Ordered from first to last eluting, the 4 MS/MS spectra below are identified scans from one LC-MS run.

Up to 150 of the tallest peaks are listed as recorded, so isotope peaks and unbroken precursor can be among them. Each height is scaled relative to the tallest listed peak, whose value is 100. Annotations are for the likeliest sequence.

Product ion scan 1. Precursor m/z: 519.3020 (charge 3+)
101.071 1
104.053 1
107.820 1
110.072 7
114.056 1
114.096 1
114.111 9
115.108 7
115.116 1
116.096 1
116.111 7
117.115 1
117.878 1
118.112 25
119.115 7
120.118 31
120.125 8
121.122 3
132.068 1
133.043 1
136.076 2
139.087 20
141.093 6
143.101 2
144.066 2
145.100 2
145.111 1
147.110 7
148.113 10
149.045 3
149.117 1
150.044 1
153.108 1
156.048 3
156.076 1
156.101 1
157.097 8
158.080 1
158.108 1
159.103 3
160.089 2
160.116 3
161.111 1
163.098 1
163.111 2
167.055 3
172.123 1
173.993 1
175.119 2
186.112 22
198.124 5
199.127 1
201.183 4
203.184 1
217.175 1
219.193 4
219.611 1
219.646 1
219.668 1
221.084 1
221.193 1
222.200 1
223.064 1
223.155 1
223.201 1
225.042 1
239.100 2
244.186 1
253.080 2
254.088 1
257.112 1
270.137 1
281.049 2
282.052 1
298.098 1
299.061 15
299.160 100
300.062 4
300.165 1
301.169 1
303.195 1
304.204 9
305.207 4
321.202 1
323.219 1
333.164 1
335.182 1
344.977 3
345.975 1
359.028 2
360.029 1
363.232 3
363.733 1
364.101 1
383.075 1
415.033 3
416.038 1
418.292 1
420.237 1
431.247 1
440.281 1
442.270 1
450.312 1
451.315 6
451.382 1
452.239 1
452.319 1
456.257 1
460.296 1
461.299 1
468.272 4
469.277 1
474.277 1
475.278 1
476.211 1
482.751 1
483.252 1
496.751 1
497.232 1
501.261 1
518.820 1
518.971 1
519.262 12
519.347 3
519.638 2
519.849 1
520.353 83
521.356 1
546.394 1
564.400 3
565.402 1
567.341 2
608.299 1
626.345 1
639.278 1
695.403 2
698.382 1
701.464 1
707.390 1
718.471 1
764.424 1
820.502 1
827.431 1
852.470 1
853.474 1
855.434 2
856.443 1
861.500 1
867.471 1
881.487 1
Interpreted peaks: 451.315 -> y1 +K[+304.2054] | 564.400 -> y2 +I | 701.464 -> y3 +H | 861.500 -> y4 +C[+57.0215] | 431.247 -> y4 2+ | 468.272 -> b1 +[+304.2054]-Y | 567.341 -> b2 +V | 695.403 -> b3 +Q | 855.434 -> b4 +C[+57.0215] | 496.751 -> b5 2+ +H | 440.281 -> a1 | 827.431 -> a4 | 101.071 -> Imm-Q | 110.072 -> Imm-H | 133.043 -> Imm-C(cam) | 136.076 -> Imm-Y | 114.111 -> reporter | 115.108 -> reporter | 115.116 -> reporter | 116.111 -> reporter | 117.115 -> reporter | 118.112 -> reporter | 119.115 -> reporter | 120.118 -> reporter | 121.122 -> reporter | 452.319 -> y1 isotope | 469.277 -> b1 isotope | 565.402 -> y2 isotope | 856.443 -> b4 isotope
Proposed peptide: [+304.2054]-YVQC[+57.0215]HIK[+304.2054] [0.90]
Error: +2.6 ppm
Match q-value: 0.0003
From protein: Very long-chain fatty acid transport protein (C7M84_002054, A0A3R7N7D9)
Species: Penaeus vannamei

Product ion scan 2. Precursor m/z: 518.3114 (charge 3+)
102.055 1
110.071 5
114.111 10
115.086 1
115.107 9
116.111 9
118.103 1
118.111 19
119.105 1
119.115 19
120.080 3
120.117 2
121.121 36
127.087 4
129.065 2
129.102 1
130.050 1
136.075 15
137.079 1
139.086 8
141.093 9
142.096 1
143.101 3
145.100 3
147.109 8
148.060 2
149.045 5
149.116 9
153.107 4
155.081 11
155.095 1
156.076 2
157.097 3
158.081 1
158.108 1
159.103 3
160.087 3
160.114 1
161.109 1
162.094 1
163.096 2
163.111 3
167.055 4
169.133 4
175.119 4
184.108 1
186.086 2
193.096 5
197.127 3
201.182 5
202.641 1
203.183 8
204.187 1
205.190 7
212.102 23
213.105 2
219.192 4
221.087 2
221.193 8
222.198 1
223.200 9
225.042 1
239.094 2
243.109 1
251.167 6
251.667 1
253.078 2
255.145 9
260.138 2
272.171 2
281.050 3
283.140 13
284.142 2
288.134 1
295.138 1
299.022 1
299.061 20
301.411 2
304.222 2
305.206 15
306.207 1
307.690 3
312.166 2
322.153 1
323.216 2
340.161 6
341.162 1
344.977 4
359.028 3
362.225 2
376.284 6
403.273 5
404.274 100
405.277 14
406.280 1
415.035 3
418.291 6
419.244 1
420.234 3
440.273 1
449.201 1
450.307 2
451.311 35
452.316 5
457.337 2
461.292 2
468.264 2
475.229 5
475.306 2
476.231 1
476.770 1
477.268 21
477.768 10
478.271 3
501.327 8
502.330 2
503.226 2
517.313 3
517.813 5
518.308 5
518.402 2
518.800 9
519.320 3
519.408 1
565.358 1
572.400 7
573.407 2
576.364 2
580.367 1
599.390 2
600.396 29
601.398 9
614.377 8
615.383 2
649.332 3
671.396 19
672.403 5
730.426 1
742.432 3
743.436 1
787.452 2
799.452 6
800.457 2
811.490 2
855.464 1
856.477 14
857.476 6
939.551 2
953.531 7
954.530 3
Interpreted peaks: 451.311 -> y1 +K[+304.2054] | 614.377 -> y2 +Y | 307.690 -> y2 2+ | 671.396 -> y3 +G | 742.432 -> y4 +A | 799.452 -> y5 +G | 856.477 -> y6 +G | 953.531 -> y7 +P | 477.268 -> y7 2+ | 404.274 -> b1 +[+304.2054]-V | 501.327 -> b2 +P | 600.396 -> b3 +V | 811.490 -> b6 +PGG | 939.551 -> b8 +AG | 420.234 -> y6-NH3 2+ | 376.284 -> a1 | 572.400 -> a3 | 518.308 -> parent 3+ | 127.087 -> internal-PG-CO | 129.065 -> internal-GA | 155.081 -> internal-PG | 169.133 -> internal-PV-CO | 186.086 -> internal-GGA | 197.127 -> internal-PV | 212.102 -> internal-PGG | 340.161 -> internal-PGGAG | 136.075 -> Imm-Y | 114.111 -> reporter | 115.107 -> reporter | 116.111 -> reporter | 118.103 -> reporter | 118.111 -> reporter | 119.105 -> reporter | 119.115 -> reporter | 120.117 -> reporter | 121.121 -> reporter | 137.079 -> Imm-Y isotope | 213.105 -> internal-PGG isotope | 341.162 -> internal-PGGAG isotope | 405.277 -> b1 isotope | 406.280 -> b1 2nd isotope | 452.316 -> y1 isotope | 477.768 -> y7 2+ isotope | 478.271 -> y7 2+ 2nd isotope | 502.330 -> b2 isotope | 573.407 -> a3 isotope | 601.398 -> b3 isotope | 615.383 -> y2 isotope | 672.403 -> y3 isotope | 743.436 -> y4 isotope | 800.457 -> y5 isotope | 857.476 -> y6 isotope | 954.530 -> y7 isotope
Proposed peptide: [+304.2054]-VPVPGGAGYK[+304.2054] [0.99]
Error: -7.1 ppm
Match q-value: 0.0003
From protein: Alpha-mannosidase (C7M84_021358, A0A3R7QZR3)
Species: Penaeus vannamei

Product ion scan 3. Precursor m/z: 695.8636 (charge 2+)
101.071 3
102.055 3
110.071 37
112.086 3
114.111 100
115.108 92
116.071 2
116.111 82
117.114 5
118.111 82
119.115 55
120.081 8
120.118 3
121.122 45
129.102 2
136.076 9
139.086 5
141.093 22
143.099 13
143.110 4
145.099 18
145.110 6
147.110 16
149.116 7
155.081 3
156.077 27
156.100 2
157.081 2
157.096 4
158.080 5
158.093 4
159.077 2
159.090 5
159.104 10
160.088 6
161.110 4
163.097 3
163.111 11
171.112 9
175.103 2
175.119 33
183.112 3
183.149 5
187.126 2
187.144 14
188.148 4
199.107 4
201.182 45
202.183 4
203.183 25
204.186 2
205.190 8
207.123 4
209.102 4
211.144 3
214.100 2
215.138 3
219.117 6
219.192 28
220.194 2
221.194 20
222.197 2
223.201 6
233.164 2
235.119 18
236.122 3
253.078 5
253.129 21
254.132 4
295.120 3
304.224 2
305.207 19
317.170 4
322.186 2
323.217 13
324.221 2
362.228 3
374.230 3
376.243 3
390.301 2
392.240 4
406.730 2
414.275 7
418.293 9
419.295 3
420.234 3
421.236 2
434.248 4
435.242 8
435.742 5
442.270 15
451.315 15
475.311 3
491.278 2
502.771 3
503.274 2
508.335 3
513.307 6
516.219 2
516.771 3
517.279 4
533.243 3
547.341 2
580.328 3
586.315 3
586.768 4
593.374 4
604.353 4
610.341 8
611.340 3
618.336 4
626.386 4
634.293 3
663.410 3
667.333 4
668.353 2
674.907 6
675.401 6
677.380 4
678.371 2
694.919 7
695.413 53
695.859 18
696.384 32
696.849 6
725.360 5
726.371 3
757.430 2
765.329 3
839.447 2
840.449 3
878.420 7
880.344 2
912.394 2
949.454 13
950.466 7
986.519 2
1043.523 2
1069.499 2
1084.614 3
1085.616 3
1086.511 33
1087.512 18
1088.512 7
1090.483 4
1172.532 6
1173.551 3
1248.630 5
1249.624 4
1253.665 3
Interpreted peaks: 175.119 -> y1 +R | 533.243 -> y4 +WGD | 634.293 -> y5 +T | 765.329 -> y6 +M | 878.420 -> y7 +L | 949.454 -> y8 +A | 442.270 -> b1 +[+304.2054]-H | 513.307 -> b2 +A | 626.386 -> b3 +L | 757.430 -> b4 +M | 158.093 -> y1-NH3 | 516.219 -> y4-NH3 | 414.275 -> a1 | 695.859 -> parent 2+ | 110.071 -> Imm-H | 112.086 -> Imm-R-NH3 | 159.090 -> Imm-W | 114.111 -> reporter | 115.108 -> reporter | 116.111 -> reporter | 117.114 -> reporter | 118.111 -> reporter | 119.115 -> reporter | 120.118 -> reporter | 121.122 -> reporter | 950.466 -> y8 isotope
Proposed peptide: [+304.2054]-HALMTWGDR [0.99]
Error: -0.3 ppm
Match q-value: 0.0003
From protein: Myosin light chain (C7M84_002678, A0A3R7P8N3)
Species: Penaeus vannamei

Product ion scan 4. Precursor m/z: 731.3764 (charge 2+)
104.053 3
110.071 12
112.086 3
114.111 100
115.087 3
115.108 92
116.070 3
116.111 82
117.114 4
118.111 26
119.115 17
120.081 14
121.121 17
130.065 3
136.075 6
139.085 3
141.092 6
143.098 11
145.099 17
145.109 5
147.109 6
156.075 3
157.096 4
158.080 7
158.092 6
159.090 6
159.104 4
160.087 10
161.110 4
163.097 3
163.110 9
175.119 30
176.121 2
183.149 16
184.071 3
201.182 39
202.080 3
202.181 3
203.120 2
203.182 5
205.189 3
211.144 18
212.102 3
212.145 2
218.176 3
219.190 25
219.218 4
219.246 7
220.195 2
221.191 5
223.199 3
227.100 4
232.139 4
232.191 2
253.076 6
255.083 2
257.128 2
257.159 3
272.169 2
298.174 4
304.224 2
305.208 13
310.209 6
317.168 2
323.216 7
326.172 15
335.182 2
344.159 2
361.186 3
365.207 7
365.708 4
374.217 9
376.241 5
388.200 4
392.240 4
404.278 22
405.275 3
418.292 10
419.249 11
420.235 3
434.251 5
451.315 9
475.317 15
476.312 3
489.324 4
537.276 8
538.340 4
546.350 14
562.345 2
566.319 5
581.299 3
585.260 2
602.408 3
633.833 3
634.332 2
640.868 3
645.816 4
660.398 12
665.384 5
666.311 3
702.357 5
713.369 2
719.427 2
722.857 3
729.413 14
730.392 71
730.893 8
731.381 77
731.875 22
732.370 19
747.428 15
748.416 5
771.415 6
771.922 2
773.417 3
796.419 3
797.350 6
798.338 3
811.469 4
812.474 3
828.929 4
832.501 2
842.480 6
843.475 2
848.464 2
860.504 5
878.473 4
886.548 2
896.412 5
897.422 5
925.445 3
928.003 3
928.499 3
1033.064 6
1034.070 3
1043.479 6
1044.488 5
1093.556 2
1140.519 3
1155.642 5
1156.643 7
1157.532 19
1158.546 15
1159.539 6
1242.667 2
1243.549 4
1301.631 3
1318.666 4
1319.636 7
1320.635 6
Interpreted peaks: 175.119 -> y1 +R | 232.139 -> y2 +G | 537.276 -> y5 +SFA | 666.311 -> y6 +E | 797.350 -> y7 +M | 896.412 -> y8 +V | 1043.479 -> y9 +F | 419.249 -> b1 +[+304.2054]-N | 566.319 -> b2 +F | 665.384 -> b3 +V | 796.419 -> b4 +M | 925.445 -> b5 +E | 158.092 -> y1-NH3 | 722.857 -> parent-NH3 2+ | 104.053 -> Imm-M | 112.086 -> Imm-R-NH3 | 305.208 -> intact tag | 114.111 -> reporter | 115.108 -> reporter | 116.111 -> reporter | 117.114 -> reporter | 118.111 -> reporter | 119.115 -> reporter | 121.121 -> reporter | 176.121 -> y1 isotope | 897.422 -> y8 isotope | 1044.488 -> y9 isotope
Proposed peptide: [+304.2054]-NFVMESFAGR [0.90]
Error: -0.4 ppm
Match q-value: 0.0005
From protein: Uncharacterized protein (C7M84_018022, A0A423SIP1)
Species: Penaeus vannamei

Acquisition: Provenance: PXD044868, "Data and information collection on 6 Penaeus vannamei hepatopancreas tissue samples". Taxonomy: Penaeus vannamei. Conditions of this sample: material: hepatopancreas; treatment: white spot syndrome virus infection; time: 12 h post infection. The protease here was trypsin. The mass spectrometer used for acquisition was Q Exactive HF.